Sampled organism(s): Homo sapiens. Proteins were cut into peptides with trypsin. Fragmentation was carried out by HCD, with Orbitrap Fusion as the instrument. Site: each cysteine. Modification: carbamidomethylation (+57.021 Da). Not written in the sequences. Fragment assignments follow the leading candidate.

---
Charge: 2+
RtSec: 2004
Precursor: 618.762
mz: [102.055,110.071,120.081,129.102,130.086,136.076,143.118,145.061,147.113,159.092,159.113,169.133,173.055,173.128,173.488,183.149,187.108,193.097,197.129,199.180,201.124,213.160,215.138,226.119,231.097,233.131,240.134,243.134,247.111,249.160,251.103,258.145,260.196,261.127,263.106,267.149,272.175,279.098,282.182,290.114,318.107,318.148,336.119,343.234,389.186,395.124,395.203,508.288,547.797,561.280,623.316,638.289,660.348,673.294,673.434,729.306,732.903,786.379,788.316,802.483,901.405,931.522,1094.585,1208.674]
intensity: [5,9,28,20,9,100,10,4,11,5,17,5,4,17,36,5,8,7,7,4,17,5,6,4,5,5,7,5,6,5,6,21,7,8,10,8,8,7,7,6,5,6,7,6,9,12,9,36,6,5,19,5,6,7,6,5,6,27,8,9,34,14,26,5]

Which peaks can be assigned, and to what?
136.076,immonium Y
145.061,a2
173.055,b2
318.107,b3-18
336.119,b3
508.288,y4
623.316,y5
786.379,y6
901.405,y7

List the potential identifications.
* DGYDYDGYRL: 99%

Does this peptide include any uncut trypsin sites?
1 in total, after R9.